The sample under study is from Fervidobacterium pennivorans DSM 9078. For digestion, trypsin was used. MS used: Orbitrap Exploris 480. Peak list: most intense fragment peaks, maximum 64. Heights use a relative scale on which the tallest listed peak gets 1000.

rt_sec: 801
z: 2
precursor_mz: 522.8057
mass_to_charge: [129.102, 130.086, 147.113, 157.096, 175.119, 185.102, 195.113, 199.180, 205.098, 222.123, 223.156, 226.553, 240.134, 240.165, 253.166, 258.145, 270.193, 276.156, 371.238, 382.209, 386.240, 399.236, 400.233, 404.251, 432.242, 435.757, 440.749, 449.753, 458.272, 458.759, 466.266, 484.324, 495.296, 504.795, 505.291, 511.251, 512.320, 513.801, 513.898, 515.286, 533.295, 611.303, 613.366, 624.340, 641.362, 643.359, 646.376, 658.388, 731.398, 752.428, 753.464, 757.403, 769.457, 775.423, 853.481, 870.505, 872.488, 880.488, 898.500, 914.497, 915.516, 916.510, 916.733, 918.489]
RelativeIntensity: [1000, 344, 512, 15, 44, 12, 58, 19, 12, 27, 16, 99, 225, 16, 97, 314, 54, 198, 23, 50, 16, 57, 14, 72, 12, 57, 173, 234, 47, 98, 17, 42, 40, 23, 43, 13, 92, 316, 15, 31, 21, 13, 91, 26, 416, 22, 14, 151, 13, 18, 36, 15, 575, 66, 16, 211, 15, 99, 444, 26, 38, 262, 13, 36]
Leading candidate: IREIEKEK - possible, 50%; LRELEKEK - possible, 50%
The I/L forms fit the peaks equally well.
Observed mass: 1043.597 Da
Explained peaks for the first candidate: 129.102 is y1-H2O | 769.457 is b6 | 147.113 is y1 | 898.500 is b7 | 641.362 is b5 | 130.086 is y1-NH3 | 513.801 is prec-H2O++ | 258.145 is y2-H2O | 449.753 is b7++ | 870.505 is a7 | 276.156 is y2 | 440.749 is b7-H2O++ | 880.488 is b7-H2O | 253.166 is b2-NH3 | 512.320 is b4 | 613.366 is a5 | 404.251 is y3 | 775.423 is y6 | 399.236 is b3 | 270.193 is b2 | 382.209 is b3-NH3 | 484.324 is a4 | 495.296 is b4-NH3 | 515.286 is y4-H2O | 914.497 is y7-NH3 | 624.340 is b5-NH3 | 371.238 is a3 | 533.295 is y4 | 752.428 is b6-NH3 | 466.266 is y7++ | 386.240 is y3-H2O | 757.403 is y6-H2O | 646.376 is y5